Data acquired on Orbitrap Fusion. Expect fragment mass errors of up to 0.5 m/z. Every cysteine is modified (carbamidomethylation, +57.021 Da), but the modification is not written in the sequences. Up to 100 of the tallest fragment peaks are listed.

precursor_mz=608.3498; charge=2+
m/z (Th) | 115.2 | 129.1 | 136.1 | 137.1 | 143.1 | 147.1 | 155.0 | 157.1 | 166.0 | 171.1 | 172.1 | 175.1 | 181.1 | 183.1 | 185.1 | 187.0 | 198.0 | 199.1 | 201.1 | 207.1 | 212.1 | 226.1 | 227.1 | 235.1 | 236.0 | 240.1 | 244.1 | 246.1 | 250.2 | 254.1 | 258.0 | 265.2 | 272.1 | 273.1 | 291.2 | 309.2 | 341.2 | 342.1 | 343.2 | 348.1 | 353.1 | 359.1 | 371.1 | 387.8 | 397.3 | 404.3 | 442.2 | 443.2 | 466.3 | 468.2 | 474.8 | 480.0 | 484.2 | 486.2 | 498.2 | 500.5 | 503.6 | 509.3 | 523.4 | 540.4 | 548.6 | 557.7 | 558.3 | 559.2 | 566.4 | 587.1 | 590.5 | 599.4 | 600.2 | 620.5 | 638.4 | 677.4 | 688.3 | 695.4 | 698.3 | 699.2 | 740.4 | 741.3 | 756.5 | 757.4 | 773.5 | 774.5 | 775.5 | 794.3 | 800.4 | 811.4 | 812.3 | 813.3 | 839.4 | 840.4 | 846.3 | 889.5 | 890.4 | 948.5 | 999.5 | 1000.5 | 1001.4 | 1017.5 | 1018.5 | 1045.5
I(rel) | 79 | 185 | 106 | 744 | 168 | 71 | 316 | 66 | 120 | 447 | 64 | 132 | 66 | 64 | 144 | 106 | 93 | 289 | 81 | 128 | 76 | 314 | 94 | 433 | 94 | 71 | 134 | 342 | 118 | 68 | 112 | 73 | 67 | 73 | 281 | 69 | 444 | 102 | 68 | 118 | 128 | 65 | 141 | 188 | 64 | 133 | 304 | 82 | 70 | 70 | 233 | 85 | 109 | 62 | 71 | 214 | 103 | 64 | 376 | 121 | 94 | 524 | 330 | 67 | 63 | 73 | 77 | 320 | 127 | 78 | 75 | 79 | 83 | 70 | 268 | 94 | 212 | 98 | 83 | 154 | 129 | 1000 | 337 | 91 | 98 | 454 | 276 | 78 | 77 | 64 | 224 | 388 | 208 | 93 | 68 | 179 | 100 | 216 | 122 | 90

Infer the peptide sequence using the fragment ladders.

Since the precursor at m/z 608.3498 has charge 2+, its neutral mass is 1214.685 Da.

y-ion series, C-terminus onward, starting at 19.018 (water plus a proton):
y? 155.0: +136.0 = an unread stretch
y? 291.2: +136.2 = an unread stretch
y? 404.3: +113.1 = L/I
y? 590.5: +186.2 = a gap, perhaps W, or A + D, or E + G, or S + V
y? 677.4: +86.9 = S
y? 774.5: +97.1 = P
y? 889.5: +115.0 = D
y? 1017.5: +128.0 = K/Q
Last y -> MH+ (whole peptide): 198.2 = a gap, perhaps P + T, or V + V

The b ladder begins at 1.007 (a proton) and is read from the N-terminus:
b2 199.1: +198.1 = a gap, perhaps P + T, or V + V
b4 442.2: +243.1 = a gap, perhaps D + K/Q, or E + N, or G + W, or R + S

Result: [198.1](K/Q)DPS[186.2]L[136.2][136.0], incomplete where a mass is shown. I and L are not distinguished.

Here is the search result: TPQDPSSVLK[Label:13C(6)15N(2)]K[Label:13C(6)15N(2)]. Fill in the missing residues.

198.1 Da is TP, whose residues add up to 198.100.
186.2 Da is SV, whose residues add up to 186.100.
136.2 Da is K[Label:13C(6)15N(2)], whose residues add up to 136.109.
136.0 Da is K[Label:13C(6)15N(2)], whose residues add up to 136.109.
The peptide's calculated mass is 1214.684 Da.

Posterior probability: 99%
Annotated peaks:
- y1-H2O, 137.1
- y1, 155.0
- a2, 171.1
- b2-H2O, 181.1
- b2, 199.1
- y2-H2O, 273.1
- y2, 291.2
- b3-H2O, 309.2
- y7(2+), 387.8
- y3, 404.3
- b4, 442.2
- b4 M+1, 443.2
- y4-NH3, 486.2
- y9(2+), 509.3
- y10(2+), 557.7
- y5, 590.5
- precursor-H2O(2+), 599.4
- y6, 677.4
- b7-H2O, 695.4
- y7-H2O, 756.5
- y7, 774.5
- y7 M+1, 775.5
- b8-H2O, 794.3
- y8, 889.5
- y8 M+1, 890.4
- y9-H2O, 999.5
- y9-NH3, 1000.5
- y9-NH3 M+1, 1001.4
- y9, 1017.5
- y9 M+1, 1018.5